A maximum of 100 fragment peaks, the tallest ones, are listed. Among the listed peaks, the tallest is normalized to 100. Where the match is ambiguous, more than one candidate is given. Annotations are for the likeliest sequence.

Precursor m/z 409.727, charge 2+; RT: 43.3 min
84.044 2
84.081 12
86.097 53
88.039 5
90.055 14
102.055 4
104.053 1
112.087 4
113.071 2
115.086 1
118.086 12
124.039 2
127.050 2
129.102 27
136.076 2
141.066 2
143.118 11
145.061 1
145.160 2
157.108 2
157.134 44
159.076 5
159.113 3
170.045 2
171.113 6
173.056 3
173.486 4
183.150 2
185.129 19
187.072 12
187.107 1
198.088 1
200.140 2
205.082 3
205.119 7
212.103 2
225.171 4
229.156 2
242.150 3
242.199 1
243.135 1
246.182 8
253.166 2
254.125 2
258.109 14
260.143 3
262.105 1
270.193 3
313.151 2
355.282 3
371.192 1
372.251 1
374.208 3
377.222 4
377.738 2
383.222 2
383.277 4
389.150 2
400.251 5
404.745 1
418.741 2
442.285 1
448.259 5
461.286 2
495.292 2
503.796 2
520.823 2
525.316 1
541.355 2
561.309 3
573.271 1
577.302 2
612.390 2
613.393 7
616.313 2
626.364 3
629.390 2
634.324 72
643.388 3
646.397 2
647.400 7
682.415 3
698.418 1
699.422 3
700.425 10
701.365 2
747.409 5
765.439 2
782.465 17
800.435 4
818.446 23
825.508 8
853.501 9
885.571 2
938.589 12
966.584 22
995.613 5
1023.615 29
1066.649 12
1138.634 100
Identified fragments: 118.086 y1 | 246.182 y2 | 377.222 y3 | 448.259 y4 | 577.302 y5 | 634.324 y6 | 747.409 y7 | 374.208 y7²⁺ | 185.129 b2 | 242.150 b3 | 371.192 b4 | 573.271 b6 | 701.365 b7 | 229.156 y2-NH3 | 616.313 y6-H2O | 157.134 a2 | 818.446 p | 258.109 internal GEA | 389.150 internal GEAM | 84.044 imm(E-H2O) | 84.081 imm(K-NH3) | 86.097 imm(L/I) | 102.055 imm(E) | 104.053 imm(M)
Suggested sequence: ALGEAMKV [0.99]
Molecular formula: C35H63N9O11S; Monoisotopic mass: 817.4368 Da; Share of listed intensity explained: 39%; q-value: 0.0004; Taxon: Homo sapiens; Observed mass: 817.439 Da

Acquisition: Species sampled: Homo sapiens. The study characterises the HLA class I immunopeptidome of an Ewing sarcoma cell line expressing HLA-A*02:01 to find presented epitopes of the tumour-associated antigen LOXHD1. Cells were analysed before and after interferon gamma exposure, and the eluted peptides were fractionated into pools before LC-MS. The sample: run type: fraction series; strain: SK-N-MC expressing HLA-A*02:01; material: cells; health: Ewing sarcoma; treatment: untreated; extract: HLA class I peptides (bb7.2 immunoprecipitation); fraction: 6. The peptides went into the measurement without being digested by a protease. Run on Orbitrap Fusion.